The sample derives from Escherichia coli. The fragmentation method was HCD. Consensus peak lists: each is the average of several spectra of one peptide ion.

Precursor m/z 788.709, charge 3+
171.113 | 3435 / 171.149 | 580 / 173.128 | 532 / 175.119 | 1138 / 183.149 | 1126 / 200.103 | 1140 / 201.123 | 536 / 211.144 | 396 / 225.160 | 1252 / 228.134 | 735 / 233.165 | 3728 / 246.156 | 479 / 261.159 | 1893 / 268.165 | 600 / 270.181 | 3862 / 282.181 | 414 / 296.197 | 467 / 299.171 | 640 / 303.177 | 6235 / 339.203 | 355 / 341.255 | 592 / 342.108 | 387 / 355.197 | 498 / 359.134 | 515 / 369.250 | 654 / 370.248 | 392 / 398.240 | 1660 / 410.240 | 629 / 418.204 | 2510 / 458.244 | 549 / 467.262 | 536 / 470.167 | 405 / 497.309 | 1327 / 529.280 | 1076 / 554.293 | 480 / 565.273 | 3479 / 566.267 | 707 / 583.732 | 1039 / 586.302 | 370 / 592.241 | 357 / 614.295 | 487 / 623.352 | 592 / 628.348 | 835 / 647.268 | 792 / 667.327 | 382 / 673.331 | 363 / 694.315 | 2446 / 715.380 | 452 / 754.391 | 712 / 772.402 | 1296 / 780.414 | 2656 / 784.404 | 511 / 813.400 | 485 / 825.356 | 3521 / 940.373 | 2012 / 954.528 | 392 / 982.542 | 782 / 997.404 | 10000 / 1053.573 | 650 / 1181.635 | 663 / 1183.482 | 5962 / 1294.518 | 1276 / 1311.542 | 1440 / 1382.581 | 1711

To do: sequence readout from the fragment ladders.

The neutral mass calculated from the precursor m/z 788.709 and charge 3+ is 2363.105 Da.

y series, reading in from the C-terminus, initial value water plus a proton (19.018):
y1 175.119: +156.101 = R
y2 246.156: +71.037 = A
y3 303.177: +57.021 = G
y4 418.204: +115.027 = possibly D
y5 565.273: +147.069 = F
y6 694.315: +129.042 = E
y7 825.356: +131.041 = M
y9 997.404: +172.048 = perhaps D + G (order unknown)
y10 1183.482: +186.078 = W
y11 1311.542: +128.060 = Q
y12 1382.581: +71.039 = A
Gap from the last y ion to MH+: 981.53 = a gap that this step does not resolve

Reading the b ions from the N-terminus, with a proton (1.007) as the start:
b2 171.113: +170.106 = perhaps A + V, or G + L/I (order unknown)
b3 270.181: +99.068 = V
b4 369.250: +99.069 = V
b(n) 497.309: +128.059 = perhaps Q, or A + G (order unknown)
b(n) 628.348: +131.039 = M
b(n) 715.380: +87.032 = S
b(n) 772.402: +57.022 = G
b(n) 982.542: +210.140 = perhaps L/I + P (order unknown)
b(n) 1053.573: +71.031 = A
b(n) 1181.635: +128.062 = Q

Combined: <170.106>VV<128.059>MSG<210.140>AQW<172.048>MEF<115.027>GAR. These steps give only the mass of each gap.

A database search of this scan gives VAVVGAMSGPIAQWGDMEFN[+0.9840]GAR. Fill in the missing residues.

170.106 = VA (calculated 170.106)
128.059 = GA (calculated 128.059)
210.140 = PI (calculated 210.137)
172.048 = GD (calculated 172.048)
115.027 = N[+0.9840] (calculated 115.027)
The peptide's calculated mass is 2363.104 Da.

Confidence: 99%
Fragment matches: 175.119: y1 +R; 246.156: y2 +A; 303.177: y3 +G; 418.204: y4 +N[+0.9840]; 565.273: y5 +F; 694.315: y6 +E; 825.356: y7 +M; 997.404: y9 +GD; 1183.482: y10 +W; 592.241: y10^2; 1311.542: y11 +Q; 1382.581: y12 +A; 171.113: b2 +VA; 270.181: b3 +V; 369.250: b4 +V; 497.309: b6 +GA; 628.348: b7 +M; 715.380: b8 +S; 772.402: b9 +G; 982.542: b11 +PI; 1053.573: b12 +A; 1181.635: b13 +Q; 583.732: y10-NH3^2; 1294.518: y11-NH3; 647.268: y11-H2O^2; 754.391: b9-H2O; 341.255: a4; 183.149: PI-CO internal; 200.103: AQ internal; 211.144: PI internal; 228.134: VGA internal; 268.165: GPI internal; 282.181: PIA internal; 339.203: GPIA internal; 355.197: SGPI internal; 359.134: WGD internal; 410.240: PIAQ internal; 566.267: y5+i